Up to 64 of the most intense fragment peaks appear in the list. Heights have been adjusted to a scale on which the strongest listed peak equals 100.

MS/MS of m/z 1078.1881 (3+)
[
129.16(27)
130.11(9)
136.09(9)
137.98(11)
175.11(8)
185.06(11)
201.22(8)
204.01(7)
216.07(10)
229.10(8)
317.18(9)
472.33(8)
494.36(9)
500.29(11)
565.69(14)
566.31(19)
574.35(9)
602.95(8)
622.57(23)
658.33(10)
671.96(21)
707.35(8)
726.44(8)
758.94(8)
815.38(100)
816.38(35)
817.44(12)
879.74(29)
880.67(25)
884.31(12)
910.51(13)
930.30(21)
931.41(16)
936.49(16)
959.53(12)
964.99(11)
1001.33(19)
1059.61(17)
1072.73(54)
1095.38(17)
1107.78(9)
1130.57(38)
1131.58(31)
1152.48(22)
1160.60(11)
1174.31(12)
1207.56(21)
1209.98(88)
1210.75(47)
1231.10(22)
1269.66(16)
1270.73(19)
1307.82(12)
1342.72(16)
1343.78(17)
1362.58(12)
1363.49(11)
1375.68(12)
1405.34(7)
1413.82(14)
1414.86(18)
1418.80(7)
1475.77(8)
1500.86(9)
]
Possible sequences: {"NNERLQEFVLVASKELECAEDPGSAGEAAR": 0.98}
PTMs: none
Calculated mass: 3231.5466 Da
Precursor mass error: -1.3 ppm
Explained intensity: 49%
Backbone bonds with an ion: 14 of 29
Protein's organism: Mus musculus
Observed mass: 3231.542 Da
Identified fragments:
y1: 175.11
y3: 317.18
y6: 574.35
y9: 815.38
y10: 930.30
y11: 1059.61
y14: 1362.58
y15: 1475.77
y18^2+: 910.51
y27^3+: 959.53
b7: 884.31
b10^2+: 622.57
b11: 1342.72
b11^2+: 671.96
b12: 1413.82
b12^2+: 707.35
b13: 1500.86
b15^2+: 879.74
b16^2+: 936.49
b20^2+: 1152.48
b21^2+: 1209.98
a2: 201.22
y12^2+ or b9^2+: 565.69
y12 or b9: 1130.57
y9 isotope: 816.38
y14 isotope: 1363.49

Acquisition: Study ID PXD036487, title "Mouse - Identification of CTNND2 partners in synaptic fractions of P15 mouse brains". Sample: Mus musculus. Recorded for this sample: strain: Swiss; material: brain synaptic membrane fraction; time: postnatal day 15. enzyme=trypsin. Fragmentation was carried out by HCD, with Orbitrap Fusion as the instrument. Low-resolution MS/MS; allow 0.5 m/z on fragment masses.